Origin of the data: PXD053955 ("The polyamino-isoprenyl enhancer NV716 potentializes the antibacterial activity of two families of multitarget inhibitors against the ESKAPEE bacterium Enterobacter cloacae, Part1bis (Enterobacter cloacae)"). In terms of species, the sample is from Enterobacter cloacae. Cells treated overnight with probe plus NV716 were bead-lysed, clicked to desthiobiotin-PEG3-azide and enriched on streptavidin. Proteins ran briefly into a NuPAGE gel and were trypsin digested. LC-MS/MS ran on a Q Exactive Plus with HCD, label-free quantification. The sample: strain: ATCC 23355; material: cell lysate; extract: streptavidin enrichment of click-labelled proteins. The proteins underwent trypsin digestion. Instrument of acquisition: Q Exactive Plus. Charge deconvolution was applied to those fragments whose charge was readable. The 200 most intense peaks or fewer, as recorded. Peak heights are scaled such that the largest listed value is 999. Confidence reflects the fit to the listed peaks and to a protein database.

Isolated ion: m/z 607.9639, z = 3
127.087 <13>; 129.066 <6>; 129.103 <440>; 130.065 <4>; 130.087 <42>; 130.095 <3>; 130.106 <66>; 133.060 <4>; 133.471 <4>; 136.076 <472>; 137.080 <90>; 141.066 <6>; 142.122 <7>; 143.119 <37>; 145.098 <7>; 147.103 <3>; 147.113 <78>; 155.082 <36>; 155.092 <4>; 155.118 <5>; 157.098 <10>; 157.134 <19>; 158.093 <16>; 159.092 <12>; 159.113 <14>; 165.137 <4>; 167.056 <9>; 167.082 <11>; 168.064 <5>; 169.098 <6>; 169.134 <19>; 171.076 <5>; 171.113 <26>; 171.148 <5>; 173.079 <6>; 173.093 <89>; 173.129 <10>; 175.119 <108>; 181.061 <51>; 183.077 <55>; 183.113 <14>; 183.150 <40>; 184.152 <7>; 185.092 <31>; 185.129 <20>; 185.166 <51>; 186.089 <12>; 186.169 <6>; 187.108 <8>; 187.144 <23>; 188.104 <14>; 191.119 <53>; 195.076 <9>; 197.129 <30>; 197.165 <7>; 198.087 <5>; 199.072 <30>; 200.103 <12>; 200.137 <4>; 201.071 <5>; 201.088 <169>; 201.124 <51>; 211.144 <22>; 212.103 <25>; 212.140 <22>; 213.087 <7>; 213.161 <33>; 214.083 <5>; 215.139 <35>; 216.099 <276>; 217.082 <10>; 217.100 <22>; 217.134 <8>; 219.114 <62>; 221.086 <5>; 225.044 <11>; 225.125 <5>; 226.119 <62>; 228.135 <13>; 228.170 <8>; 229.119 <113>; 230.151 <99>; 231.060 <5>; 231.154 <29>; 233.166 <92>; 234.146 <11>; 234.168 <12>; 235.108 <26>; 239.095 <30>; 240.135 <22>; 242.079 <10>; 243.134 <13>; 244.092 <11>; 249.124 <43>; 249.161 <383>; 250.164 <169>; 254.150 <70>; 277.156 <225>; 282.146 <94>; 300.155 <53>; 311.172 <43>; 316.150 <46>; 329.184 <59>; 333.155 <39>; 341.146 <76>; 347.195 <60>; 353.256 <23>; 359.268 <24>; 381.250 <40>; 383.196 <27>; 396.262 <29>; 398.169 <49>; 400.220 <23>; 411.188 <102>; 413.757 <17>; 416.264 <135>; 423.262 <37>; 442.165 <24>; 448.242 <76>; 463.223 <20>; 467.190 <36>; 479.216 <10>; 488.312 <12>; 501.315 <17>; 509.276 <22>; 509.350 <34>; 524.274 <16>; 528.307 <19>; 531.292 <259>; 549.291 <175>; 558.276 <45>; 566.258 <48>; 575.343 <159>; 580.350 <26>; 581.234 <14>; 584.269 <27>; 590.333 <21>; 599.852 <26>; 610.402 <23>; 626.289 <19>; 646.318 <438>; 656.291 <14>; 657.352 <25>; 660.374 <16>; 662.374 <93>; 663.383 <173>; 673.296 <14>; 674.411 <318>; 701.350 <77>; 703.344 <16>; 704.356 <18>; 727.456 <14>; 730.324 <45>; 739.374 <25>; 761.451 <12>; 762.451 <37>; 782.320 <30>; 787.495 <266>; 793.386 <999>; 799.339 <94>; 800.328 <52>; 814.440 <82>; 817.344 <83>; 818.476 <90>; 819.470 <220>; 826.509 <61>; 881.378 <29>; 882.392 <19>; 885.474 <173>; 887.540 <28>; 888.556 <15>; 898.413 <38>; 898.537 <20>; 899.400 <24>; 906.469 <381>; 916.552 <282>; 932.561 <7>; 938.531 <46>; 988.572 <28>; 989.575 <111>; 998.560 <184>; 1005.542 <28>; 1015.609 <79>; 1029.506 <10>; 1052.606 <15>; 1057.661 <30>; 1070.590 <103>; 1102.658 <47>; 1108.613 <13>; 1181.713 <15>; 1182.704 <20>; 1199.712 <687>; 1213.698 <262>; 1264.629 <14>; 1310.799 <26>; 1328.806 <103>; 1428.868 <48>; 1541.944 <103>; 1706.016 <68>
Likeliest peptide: FANPQDGSVIFDDQIR
Estimated confidence: 0.99
Competing matches: n/a
Elemental formula: C80H120N22O27; Bond coverage: 12 of 15; Neutral mass: 1820.870 Da
Fragment ions:
* 175.119 = y(1)
* 416.264 = y(3)
* 531.292 = y(4)
* 646.318 = y(5)
* 793.386 = y(6)
* 906.469 = y(7)
* 1005.542 = y(8)
* 1264.629 = y(11)
* 219.114 = b(2)
* 333.155 = b(3)
* 558.276 = b(5)
* 673.296 = b(6)
* 730.324 = b(7)
* 817.344 = b(8)
* 1029.506 = b(10)
* 158.093 = y(1)-17
* 799.339 = b(8)-18
* 800.328 = b(8)-17
* 898.413 = b(9)-18
* 899.400 = b(9)-17
* 191.119 = a(2)
* 341.146 = internal PQD
* 398.169 = internal PQDG
* 584.269 = internal PQDGSV